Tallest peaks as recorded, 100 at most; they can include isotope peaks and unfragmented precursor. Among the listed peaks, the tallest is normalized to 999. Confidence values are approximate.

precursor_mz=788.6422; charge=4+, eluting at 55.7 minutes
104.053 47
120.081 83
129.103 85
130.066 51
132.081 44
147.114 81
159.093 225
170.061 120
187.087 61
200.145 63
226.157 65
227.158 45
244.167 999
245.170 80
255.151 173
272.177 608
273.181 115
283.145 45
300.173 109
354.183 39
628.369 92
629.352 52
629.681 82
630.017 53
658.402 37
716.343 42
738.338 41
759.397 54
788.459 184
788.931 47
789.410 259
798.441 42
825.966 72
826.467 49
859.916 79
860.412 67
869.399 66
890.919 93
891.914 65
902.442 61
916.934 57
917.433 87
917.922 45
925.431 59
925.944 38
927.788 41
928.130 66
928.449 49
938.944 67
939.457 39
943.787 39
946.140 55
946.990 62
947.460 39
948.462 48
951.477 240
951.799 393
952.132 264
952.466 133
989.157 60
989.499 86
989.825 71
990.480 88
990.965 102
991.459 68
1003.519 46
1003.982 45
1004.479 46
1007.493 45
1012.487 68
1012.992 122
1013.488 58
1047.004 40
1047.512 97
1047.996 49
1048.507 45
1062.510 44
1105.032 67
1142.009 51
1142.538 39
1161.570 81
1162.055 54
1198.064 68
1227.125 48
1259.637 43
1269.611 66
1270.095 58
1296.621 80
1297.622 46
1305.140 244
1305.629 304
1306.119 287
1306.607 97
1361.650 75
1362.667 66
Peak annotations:
| m/z | ion |
|---|---|
| 147.11 | y1 |
| 244.17 | y2 |
| 628.37 | y6 |
| 859.92 | y16²⁺ |
| 938.94 | y18²⁺ |
| 1012.49 | y19²⁺ |
| 300.17 | b2 |
| 902.44 | b8 |
| 129.10 | y1-H2O |
| 226.16 | y2-H2O |
| 1003.98 | y19-NH3²⁺ |
| 272.18 | a2 |
| 104.05 | immonium M |
| 120.08 | immonium F |
| 159.09 | immonium W |
| 245.17 | y2 isotope |
| 273.18 | a2 isotope |
| 860.41 | y16²⁺ isotope |
| 1004.48 | y19-NH3²⁺ isotope |
| 1012.99 | y19²⁺ isotope |
| 1013.49 | y19²⁺ 2nd isotope |
Proposed peptides:
- WIATDLSDIIFGTPQPVVSEANMGVLDPK + a calcium ion in place of two protons (+37.947 Da) (site open) (0.40)
Observed mass: 3150.540 Da

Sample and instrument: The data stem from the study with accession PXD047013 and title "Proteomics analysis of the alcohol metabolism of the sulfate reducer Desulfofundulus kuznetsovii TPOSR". In terms of species, the sample is from Desulfofundulus sp. TPOSR. Sample conditions: strain: TPOSR (DSM 110707); genome: GCF_011393055.1; material: cells; treatment: lactate (20 mM) as electron donor; time: mid-exponential phase. Protease for the digest: trypsin. Fragmentation: HCD; instrument: Orbitrap Exploris 480.